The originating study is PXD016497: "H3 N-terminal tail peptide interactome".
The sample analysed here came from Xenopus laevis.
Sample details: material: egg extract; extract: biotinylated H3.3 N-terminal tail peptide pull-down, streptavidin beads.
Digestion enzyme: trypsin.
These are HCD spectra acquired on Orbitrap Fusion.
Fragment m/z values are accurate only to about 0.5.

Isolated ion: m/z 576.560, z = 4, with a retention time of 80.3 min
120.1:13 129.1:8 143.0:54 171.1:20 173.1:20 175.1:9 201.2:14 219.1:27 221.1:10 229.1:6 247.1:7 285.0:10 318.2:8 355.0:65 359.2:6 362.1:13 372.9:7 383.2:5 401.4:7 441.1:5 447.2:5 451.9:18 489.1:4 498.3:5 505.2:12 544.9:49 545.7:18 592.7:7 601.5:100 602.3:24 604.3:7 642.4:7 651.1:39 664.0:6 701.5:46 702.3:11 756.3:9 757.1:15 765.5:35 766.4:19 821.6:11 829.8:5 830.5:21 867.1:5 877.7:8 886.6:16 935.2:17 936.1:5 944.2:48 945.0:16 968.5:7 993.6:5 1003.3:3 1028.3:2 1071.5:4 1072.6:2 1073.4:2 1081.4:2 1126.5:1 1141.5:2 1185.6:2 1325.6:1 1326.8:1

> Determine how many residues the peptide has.
20 residues.

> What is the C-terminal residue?
Arginine, i.e. R.

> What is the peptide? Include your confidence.
AVFVDLEQTVIGEIRTGHYR 0.99

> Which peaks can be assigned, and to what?
imm F: 120.1
a2: 143.0
b2: 171.1
y1: 175.1
b3: 318.2
y10³⁺: 401.4
y7²⁺ or b8²⁺: 451.9
y9²⁺: 544.9
y10²⁺: 601.5
y11²⁺: 651.1
y12²⁺ or b13²⁺: 701.5
b7-H2O or y13-H2O²⁺: 756.3
y13²⁺: 765.5
y15²⁺ or b16²⁺: 886.6
y16-H2O²⁺: 935.2
y16²⁺: 944.2
y17²⁺: 993.6
b9: 1003.3
y9-NH3: 1071.5
y9-NH3 isotope: 1072.6

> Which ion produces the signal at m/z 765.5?
That peak, m/z 765.5, is y13²⁺: the last 13 residues (QTVIGEIRTGHYR), charge 2+.

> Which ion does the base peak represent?
The signal at m/z 601.5 corresponds to y10²⁺, namely the last 10 residues (IGEIRTGHYR), charge 2+.

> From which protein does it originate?
Tubulin alpha chain (tubal3.2.L, A0A8J0UQF0), residues 64 to 83; the same sequence is also encoded elsewhere (other genes: 1).